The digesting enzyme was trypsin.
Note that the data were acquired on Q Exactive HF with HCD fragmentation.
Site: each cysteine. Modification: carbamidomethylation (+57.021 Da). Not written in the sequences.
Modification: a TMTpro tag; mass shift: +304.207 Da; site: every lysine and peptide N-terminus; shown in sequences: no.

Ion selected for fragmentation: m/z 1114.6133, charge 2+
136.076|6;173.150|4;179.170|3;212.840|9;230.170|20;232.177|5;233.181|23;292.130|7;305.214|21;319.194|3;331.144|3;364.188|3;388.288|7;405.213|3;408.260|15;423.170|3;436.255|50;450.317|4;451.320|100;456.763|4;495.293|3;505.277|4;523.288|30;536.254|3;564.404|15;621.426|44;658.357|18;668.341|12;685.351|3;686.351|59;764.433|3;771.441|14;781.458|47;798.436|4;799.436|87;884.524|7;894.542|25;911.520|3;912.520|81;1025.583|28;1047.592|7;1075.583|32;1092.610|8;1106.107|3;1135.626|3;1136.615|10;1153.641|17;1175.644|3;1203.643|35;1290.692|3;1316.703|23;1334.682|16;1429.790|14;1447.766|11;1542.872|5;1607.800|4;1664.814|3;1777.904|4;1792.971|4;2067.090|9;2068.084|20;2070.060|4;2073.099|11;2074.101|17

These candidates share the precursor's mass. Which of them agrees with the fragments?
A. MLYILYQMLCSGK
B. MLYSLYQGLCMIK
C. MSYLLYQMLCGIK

Answer: C (MSYLLYQMLCGIK). b and y ion matches: 4 for A, 14 for B and 23 for C.

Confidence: 0.99
Explained peaks:
| m/z | ion |
|---|---|
| 136.076 | imm. Y |
| 292.130 | int YQ |
| 305.214 | tag ion |
| 331.144 | int LCG |
| 364.188 | int SYL |
| 405.213 | int LYQ |
| 408.260 | a1 |
| 423.170 | int YQM |
| 436.255 | b1 |
| 451.320 | y1 |
| 495.293 | a2 |
| 505.277 | b2-H2O |
| 523.288 | b2 |
| 536.254 | int LYQM |
| 564.404 | y2 |
| 621.426 | y3 |
| 658.357 | a3 |
| 668.341 | b3-H2O |
| 686.351 | b3 |
| 764.433 | y4-NH3 |
| 771.441 | a4 |
| 781.458 | y4 |
| 799.436 | b4 |
| 884.524 | a5 |
| 894.542 | y5 |
| 912.520 | b5 |
| 1025.583 | y6 |
| 1047.592 | a6 |
| 1075.583 | b6 |
| 1106.107 | parent-NH3++ |
| 1136.615 | y7-NH3 |
| 1153.641 | y7 |
| 1175.644 | a7 |
| 1203.643 | b7 |
| 1316.703 | y8 |
| 1334.682 | b8 |
| 1429.790 | y9 |
| 1447.766 | b9 |
| 1542.872 | y10 |
| 1607.800 | b10 |
| 1664.814 | b11 |
| 1777.904 | b12 |
| 1792.971 | y12 |